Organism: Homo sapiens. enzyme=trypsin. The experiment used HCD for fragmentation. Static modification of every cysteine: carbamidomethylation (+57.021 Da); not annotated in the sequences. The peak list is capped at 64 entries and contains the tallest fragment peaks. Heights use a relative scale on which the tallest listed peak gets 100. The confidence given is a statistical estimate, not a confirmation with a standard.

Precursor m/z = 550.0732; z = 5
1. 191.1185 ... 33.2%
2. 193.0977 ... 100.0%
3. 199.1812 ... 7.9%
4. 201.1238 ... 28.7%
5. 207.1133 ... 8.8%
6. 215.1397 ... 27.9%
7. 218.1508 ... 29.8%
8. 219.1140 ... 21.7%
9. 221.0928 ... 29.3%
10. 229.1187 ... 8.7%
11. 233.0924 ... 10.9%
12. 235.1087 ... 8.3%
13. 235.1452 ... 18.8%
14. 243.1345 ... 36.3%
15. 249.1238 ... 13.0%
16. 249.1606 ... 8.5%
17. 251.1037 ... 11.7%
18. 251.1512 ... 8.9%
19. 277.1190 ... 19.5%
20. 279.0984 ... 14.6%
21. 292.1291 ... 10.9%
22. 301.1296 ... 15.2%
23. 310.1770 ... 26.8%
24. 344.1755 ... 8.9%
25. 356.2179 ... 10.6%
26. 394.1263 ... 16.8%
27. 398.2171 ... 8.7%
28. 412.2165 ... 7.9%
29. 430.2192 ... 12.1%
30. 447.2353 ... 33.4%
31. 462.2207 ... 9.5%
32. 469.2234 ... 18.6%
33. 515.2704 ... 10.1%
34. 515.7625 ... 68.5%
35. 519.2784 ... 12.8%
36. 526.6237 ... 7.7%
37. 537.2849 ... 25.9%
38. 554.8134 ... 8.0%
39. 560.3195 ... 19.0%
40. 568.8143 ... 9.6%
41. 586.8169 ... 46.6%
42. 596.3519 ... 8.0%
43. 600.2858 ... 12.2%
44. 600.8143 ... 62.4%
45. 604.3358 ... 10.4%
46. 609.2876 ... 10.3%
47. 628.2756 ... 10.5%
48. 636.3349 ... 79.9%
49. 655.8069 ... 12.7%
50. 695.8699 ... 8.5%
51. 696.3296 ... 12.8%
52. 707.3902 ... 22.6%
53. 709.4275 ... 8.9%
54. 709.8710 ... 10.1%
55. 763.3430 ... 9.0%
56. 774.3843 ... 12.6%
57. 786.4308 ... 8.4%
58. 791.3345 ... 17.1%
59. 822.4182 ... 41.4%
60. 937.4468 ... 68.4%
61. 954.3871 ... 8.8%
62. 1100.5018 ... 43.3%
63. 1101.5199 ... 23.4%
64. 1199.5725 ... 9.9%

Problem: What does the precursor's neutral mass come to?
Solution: Subtract 1.00728 from the m/z and multiply the result by 5: 2745.330 Da.

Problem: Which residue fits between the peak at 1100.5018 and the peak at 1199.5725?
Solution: For a gap of 99.0707, the match is valine (V), with residue mass 99.0684.

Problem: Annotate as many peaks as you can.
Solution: 310.1770: y2, 447.2353: y3, 560.3195: y4, 707.3902: y5, 822.4182: y6, 937.4468: y7, 469.2234: y7(2+), 1100.5018: y8, 1199.5725: y9, 600.2858: y9(2+), 243.1345: b2, 356.2179: b3, 786.4308: b7, 515.7625: b9(2+), 344.1755: b9(3+), 600.8143: b11(2+), 636.3349: b12(2+), 709.8710: b13(2+), 774.3843: b14(2+), 655.8069: y10-H2O(2+), 215.1397: a2, 191.1185: internal-AF-CO, 201.1238: internal-EV-CO, 219.1140: internal-AF, 229.1187: internal-EV, 249.1238: internal-FE-CO, 251.1037: internal-YD-CO, 251.1512: internal-LH, 277.1190: internal-FE, 279.0984: internal-YD, 301.1296: internal-HY, 394.1263: internal-YDD, 398.2171: internal-FLH

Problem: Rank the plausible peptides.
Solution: LELVHHGPM[Oxidation]AVAFEVYDDFLHYK
P(correct): 99%

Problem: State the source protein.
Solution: Dipeptidyl peptidase 1 (CTSC, P53634), residues 362 to 384.

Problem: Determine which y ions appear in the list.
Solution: y2, y3, y4, y5, y6, y7, y8 and y9.